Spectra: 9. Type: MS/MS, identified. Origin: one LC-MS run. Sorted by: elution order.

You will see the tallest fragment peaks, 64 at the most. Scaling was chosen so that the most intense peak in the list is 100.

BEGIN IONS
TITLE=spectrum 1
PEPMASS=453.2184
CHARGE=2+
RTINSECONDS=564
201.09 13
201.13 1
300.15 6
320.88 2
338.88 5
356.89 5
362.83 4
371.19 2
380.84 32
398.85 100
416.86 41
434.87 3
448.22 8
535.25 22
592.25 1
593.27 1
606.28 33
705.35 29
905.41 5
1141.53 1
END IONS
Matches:
1. AEVASGSER: confident
Monoisotopic mass: 904.4250 Da; Bonds covered: 4 of 8
Peak annotations: b2 = 201.09, b4 = 371.19, y4 = 448.22, y5 = 535.25, y6 = 606.28, y7 = 705.35

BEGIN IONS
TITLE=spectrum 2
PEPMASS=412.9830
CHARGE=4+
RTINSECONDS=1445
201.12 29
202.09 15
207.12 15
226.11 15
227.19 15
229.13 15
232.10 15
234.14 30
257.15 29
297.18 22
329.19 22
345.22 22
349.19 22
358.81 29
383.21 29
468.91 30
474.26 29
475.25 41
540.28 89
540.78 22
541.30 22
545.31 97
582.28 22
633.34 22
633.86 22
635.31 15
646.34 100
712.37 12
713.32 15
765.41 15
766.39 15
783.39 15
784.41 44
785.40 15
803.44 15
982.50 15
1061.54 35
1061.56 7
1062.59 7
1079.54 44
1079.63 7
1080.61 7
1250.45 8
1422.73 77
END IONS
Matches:
1. LLSAGKPAQHTAEVAR: probable
Monoisotopic mass: 1647.9057 Da; Bonds covered: 8 of 15
Peak annotations: internal LS = 201.12, y2-NH3 = 229.13, y3 = 345.22, y7-H2O²⁺ = 383.21, y4 = 474.26, y10²⁺ = 540.28, y5 = 545.31, y6 = 646.34, y7-H2O = 765.41, y7-NH3 = 766.39, y7 = 783.39, y9 = 982.50, y10-H2O = 1061.54, y10 = 1079.54, y14 = 1422.73

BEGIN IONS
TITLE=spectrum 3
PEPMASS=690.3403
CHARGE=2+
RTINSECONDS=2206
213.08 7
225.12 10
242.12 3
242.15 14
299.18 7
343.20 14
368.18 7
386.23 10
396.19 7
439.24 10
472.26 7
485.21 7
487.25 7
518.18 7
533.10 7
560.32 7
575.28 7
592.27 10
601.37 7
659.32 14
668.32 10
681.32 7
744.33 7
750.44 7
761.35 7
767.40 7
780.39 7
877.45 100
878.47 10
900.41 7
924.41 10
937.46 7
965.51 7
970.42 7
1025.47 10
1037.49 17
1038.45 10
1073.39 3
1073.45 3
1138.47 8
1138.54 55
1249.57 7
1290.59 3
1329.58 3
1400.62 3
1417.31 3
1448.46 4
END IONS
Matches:
1. IQTC[Carbamidomethyl]PGYASNLR: probable
Monoisotopic mass: 1378.6663 Da; Bonds covered: 5 of 11
Peak annotations: b2-NH3 = 225.12, b2 = 242.15, b3 = 343.20, y5 = 560.32, precursor-H2O²⁺ = 681.32, y7 = 780.39, y8 = 877.45, y9 = 1037.49, y10 = 1138.54, y11-NH3 = 1249.57

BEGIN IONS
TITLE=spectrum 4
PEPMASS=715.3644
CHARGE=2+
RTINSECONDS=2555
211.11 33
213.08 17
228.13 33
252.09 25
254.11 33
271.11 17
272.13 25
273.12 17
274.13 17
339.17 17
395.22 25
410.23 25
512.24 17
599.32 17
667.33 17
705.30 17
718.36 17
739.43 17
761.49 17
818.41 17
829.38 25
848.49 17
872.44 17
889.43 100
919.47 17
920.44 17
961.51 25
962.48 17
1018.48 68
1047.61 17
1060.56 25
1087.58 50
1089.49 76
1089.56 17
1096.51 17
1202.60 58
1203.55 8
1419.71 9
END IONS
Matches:
1. VQIAEAINANAC[Carbamidomethyl]R: probable
Monoisotopic mass: 1428.7143 Da; Bonds covered: 5 of 12
Peak annotations: b2-NH3 = 211.11, b2 = 228.13, b4-NH3 = 395.22, y6 = 705.30, y8 = 889.43, y9 = 1018.48, y10 = 1089.49, y11 = 1202.60

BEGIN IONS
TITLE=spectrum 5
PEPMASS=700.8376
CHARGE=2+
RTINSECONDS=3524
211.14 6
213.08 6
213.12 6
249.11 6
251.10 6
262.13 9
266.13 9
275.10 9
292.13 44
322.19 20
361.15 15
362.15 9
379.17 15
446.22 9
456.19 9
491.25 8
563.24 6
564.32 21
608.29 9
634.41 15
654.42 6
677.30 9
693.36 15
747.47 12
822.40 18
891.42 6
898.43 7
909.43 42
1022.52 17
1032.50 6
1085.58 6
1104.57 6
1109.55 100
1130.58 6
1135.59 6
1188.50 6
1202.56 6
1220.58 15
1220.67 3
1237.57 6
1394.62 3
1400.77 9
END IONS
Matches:
1. YQSLSEELEFR: confident
Monoisotopic mass: 1399.6620 Da; Bonds covered: 7 of 10
Peak annotations: b2-NH3 = 275.10, b2 = 292.13, y2 = 322.19, b3-H2O = 361.15, b3 = 379.17, y4 = 564.32, y5 = 693.36, y6 = 822.40, y7-H2O = 891.42, y7 = 909.43, y8 = 1022.52, y9 = 1109.55, y10-NH3 = 1220.58

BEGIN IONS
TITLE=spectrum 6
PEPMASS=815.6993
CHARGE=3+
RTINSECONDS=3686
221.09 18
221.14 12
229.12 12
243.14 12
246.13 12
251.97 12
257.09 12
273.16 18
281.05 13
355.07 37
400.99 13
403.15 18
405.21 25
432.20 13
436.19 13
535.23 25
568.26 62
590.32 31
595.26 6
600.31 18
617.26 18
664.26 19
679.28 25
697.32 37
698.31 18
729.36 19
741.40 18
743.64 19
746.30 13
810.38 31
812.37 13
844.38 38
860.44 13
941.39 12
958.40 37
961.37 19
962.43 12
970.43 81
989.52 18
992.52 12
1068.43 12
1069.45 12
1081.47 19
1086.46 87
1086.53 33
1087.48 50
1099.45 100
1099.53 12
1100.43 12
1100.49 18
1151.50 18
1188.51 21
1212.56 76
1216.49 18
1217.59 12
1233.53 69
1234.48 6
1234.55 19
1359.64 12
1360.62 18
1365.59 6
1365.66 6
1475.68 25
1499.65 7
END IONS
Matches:
1. KGSPTEEDNQFLEC[Carbamidomethyl]LEYEEK: confident
Monoisotopic mass: 2444.0690 Da; Bonds covered: 11 of 19
Peak annotations: b3 = 273.16, b10-NH3²⁺ = 535.23, y4 = 568.26, b6 = 600.31, b11²⁺ = 617.26, y5-H2O = 679.28, y5 = 697.32, y6 = 810.38, b8 = 844.38, b9-NH3 = 941.39, b9 = 958.40, y7 = 970.43, b10-NH3 = 1069.45, y8-H2O = 1081.47, b10 = 1086.46, y8 = 1099.45, y9 = 1212.56, b11-NH3 = 1216.49, b11 = 1233.53, b13 = 1475.68

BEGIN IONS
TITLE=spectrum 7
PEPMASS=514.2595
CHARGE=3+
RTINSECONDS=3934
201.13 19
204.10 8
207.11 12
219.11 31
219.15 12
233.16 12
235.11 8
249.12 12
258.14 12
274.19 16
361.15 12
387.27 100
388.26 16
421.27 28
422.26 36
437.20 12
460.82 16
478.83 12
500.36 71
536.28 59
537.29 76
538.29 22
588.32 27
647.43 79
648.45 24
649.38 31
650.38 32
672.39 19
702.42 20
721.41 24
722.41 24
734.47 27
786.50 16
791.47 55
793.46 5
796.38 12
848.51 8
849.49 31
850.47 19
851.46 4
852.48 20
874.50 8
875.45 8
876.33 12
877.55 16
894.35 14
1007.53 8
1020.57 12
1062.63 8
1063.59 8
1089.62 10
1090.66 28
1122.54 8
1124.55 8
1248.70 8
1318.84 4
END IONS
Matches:
1. AFEADDTGSFILVR: probable
Monoisotopic mass: 1539.7569 Da; Bonds covered: 6 of 13
Peak annotations: b2 = 219.11, y2 = 274.19, y3 = 387.27, y4 = 500.36, y7 = 791.47, b9 = 894.35

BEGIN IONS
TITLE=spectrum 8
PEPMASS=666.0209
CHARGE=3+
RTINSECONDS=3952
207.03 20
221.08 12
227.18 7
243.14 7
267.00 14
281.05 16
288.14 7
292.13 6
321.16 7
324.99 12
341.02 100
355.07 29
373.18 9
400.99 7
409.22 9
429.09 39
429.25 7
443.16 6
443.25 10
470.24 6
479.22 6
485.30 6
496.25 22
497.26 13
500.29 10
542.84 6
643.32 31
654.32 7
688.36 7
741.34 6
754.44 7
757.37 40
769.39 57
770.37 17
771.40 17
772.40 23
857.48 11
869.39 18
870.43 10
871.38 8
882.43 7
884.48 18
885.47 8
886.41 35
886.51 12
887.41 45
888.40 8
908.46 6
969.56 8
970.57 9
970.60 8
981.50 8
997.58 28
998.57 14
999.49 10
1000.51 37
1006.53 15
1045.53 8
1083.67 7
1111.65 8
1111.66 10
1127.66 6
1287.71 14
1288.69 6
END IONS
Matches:
1. DKLREELLLENFSAYR: confident
Monoisotopic mass: 1995.0425 Da; Bonds covered: 8 of 15
Peak annotations: y2-NH3 = 321.16, y3 = 409.22, y4-NH3 = 479.22, y4 = 496.25, y5 = 643.32, y6 = 757.37, b6 = 771.40, y7-NH3 = 869.39, b7 = 884.48, y7 = 886.41, y8-H2O = 981.50, b8 = 997.58, y8 = 999.49

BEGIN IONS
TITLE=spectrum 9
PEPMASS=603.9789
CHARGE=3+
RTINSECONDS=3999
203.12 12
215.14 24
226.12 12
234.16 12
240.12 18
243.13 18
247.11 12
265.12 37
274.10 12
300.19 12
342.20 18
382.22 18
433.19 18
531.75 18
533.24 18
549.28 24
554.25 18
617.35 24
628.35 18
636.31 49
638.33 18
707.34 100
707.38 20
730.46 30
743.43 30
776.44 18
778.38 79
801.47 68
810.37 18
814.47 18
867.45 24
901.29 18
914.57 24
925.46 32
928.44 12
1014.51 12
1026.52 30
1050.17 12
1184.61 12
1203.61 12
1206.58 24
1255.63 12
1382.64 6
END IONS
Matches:
1. SVIEGGLQTFAASTC[Carbamidomethyl]IR: probable
Monoisotopic mass: 1808.9091 Da; Bonds covered: 7 of 16
Peak annotations: b3 = 300.19, y4 = 549.28, y5 = 636.31, y6 = 707.34, y7 = 778.38, b9-H2O = 867.45, y8 = 925.46, b10-H2O = 1014.51, y9 = 1026.52

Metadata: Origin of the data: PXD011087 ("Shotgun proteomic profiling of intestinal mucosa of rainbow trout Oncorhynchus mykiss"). Organism(s): Oncorhynchus mykiss. The sample: material: posterior intestinal mucosa; treatment: mock exposure (sterile tryptic soya broth); time: 3 days post exposure; extract: FASP tryptic digest. The peptides come from proteins digested with trypsin. Instrument | TripleTOF 5600.